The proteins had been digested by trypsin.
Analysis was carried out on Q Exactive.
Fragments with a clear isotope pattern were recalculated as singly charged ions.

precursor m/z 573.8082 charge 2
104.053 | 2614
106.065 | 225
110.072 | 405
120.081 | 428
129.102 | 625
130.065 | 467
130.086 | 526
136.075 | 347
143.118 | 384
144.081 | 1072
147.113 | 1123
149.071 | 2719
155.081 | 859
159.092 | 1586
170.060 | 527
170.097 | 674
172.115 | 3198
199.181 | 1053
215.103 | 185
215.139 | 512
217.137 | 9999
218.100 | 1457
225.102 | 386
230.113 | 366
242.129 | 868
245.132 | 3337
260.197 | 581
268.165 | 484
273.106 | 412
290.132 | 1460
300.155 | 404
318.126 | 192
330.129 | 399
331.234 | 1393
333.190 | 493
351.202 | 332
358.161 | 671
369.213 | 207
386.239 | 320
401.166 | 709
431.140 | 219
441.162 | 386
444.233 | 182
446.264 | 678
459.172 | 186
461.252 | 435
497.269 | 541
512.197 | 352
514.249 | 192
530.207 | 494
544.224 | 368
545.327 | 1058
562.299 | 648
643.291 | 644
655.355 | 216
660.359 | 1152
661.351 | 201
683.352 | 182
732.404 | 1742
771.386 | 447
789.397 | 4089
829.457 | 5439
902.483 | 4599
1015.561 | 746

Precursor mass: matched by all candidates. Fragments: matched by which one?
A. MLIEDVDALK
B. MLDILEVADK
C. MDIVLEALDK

A, MLIEDVDALK. For the b and y ions, the match counts are 10 for A, 4 for B and 3 for C.

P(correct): 0.99
Assignments:
imm. M 104.053
y1-H2O 129.102
y1-NH3 130.086
y1 147.113
DV internal 215.103
a2 217.137
b2 245.132
y2 260.197
DAL internal 300.155
DVD internal 330.129
y3 331.234
IED internal 358.161
DVDA internal 401.166
y4 446.264
EDVD internal 459.172
y5 545.327
y6 660.359
y7-H2O 771.386
y7 789.397
y8 902.483
y9 1015.561